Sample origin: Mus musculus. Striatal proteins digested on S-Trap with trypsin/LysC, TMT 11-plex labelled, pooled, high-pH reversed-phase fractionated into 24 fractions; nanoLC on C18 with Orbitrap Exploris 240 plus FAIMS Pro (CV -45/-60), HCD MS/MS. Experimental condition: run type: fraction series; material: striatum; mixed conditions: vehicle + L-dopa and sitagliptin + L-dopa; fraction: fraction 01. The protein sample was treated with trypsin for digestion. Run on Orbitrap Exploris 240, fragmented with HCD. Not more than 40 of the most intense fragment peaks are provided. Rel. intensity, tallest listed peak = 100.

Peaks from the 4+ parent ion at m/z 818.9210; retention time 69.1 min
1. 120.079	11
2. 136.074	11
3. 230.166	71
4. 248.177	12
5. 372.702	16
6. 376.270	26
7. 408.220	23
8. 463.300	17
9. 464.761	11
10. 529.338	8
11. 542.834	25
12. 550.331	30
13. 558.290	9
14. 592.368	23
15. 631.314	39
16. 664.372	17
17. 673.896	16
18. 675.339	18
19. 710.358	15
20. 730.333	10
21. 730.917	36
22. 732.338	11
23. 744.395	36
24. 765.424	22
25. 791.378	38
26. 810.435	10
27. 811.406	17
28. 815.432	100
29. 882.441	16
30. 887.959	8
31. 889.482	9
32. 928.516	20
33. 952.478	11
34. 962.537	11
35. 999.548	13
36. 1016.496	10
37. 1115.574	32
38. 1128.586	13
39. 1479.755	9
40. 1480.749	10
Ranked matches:
  (+229.16)-ASNELALAELEEDEGK(+229.16)PEGPANSSK(+229.16) 99%
Theoretical neutral mass: 3271.7028 Da | Precursor error: -14.6 ppm | Share of listed intensity explained: 58% | Cleavages seen: 14 of 24 | Taxon: Mus musculus | Measured neutral mass: 3271.655 Da | Order not shown by the fragments: A1-E4, E11-E14, G15-K16, P17-E18, G19-A21
Assignments: 376.270 = y1 | 463.300 = y2 | 550.331 = y3 | 664.372 = y4 | 889.482 = y7 | 1115.574 = y9 | 558.290 = y9++ | 765.424 = y11++ | 1016.496 = y15++ | 631.314 = b4 | 744.395 = b5 | 815.432 = b6 | 928.516 = b7 | 999.548 = b8 | 1128.586 = b9 | 408.220 = y6-NH3++ | 230.166 = cleaved tag